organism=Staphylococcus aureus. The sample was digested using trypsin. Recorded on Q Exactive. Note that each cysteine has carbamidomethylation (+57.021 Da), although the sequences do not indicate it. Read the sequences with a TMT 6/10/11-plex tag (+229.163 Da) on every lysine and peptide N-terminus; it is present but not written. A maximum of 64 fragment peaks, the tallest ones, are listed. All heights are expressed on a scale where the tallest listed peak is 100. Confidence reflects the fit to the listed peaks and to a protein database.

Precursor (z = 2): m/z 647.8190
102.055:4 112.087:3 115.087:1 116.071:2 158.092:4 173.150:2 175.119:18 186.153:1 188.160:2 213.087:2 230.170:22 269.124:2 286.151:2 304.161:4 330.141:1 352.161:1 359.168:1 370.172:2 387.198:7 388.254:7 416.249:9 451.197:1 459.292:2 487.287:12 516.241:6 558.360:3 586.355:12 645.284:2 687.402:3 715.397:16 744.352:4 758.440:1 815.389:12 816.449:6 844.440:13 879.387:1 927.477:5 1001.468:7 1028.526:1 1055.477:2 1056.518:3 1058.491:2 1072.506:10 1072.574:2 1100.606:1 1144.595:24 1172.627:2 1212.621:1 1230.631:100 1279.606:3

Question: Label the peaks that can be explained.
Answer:
* 102.06 = immonium E
* 112.09 = immonium R-NH3
* 158.09 = y1-NH3
* 175.12 = y1
* 230.17 = tag ion
* 286.15 = y2-H2O
* 304.16 = y2
* 387.20 = y3-CH4SO
* 388.25 = a1
* 416.25 = b1
* 451.20 = y3
* 459.29 = a2
* 487.29 = b2
* 516.24 = y4-CH4SO
* 558.36 = a3
* 586.36 = b3
* 645.28 = y5-CH4SO
* 687.40 = a4
* 715.40 = b4
* 744.35 = y6-CH4SO
* 815.39 = y7-CH4SO
* 816.45 = a5
* 844.44 = b5
* 879.39 = y7
* 927.48 = b6-CH4SO
* 1056.52 = b7-CH4SO

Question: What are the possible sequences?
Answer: WAVEEM(ox)ER
ID confidence: confident

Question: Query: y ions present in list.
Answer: y1, y2, y3 and y7.